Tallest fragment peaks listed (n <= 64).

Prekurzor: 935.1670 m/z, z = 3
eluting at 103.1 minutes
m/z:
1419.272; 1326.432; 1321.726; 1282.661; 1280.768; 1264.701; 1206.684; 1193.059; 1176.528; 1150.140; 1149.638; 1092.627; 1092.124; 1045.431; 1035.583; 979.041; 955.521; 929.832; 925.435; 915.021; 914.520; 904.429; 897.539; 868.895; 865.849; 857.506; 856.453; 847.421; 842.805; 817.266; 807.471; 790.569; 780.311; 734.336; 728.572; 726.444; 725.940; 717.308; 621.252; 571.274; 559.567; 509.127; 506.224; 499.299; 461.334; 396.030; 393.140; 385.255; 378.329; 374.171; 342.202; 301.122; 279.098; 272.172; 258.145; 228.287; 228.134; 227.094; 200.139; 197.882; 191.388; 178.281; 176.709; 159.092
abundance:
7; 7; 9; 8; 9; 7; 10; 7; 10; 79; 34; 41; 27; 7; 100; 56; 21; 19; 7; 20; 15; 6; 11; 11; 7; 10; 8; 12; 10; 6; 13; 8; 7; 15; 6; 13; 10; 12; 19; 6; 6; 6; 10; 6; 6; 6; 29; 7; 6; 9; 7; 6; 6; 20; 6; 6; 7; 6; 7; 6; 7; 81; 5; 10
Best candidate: YDNLDIIEDVYGINLRPLLNLAEK
Assignment confidence: fairly high
Other possibilities: none in contention
Modified residues: none
Chemical formula: C127H203N31O40
Theoretical neutral mass: 2802.4804 Da
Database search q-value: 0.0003
Protein: Fructose-1,6-bisphosphatase class 3 (fbp, Q45597)
Taxon: Bacillus subtilis
Measured neutral mass: 2802.479 Da
What each peak is:
* 1035.583 = y18 2+
* 1150.140 = y20 2+ 13C
* 979.041 = y17 2+
* 1092.627 = y19 2+ 13C
* 1149.638 = y20 2+
* 393.140 = b3
* 1092.124 = y19 2+
* 915.021 = y16 2+ 13C
* 621.252 = b5
* 914.520 = y16 2+
* 734.336 = b6
* 807.471 = y14 2+
* 726.444 = y13 2+ 13C
* 847.421 = b7
* 717.308 = b6-NH3
* 897.539 = y8
* 725.940 = y13 2+
* 506.224 = b4
* 1280.768 = y11
* 342.202 = internal LDI
* 228.134 = internal NL
* 200.139 = internal NL-CO
* 258.145 = y2-H2O
* 279.098 = b2
Likely co-fragmented peptide: VLDAFSHQDYPFEWLVEDLNIPR (3+), giving y2 272.172, y3 385.255, y4 499.299, y7 856.453, y8 955.521, b10 1176.528

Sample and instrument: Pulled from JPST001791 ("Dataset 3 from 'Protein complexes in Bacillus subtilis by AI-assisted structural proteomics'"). Taxonomy: Bacillus subtilis subsp. subtilis str. 168. Conditions of this sample: strain: 168; material: cells, soluble proteome; treatment: in-cell crosslinking with DSSO; extract: crosslinked peptides enriched by cation exchange and size exclusion chromatography. enzyme=trypsin. MS/MS acquired on Orbitrap Fusion Lumos.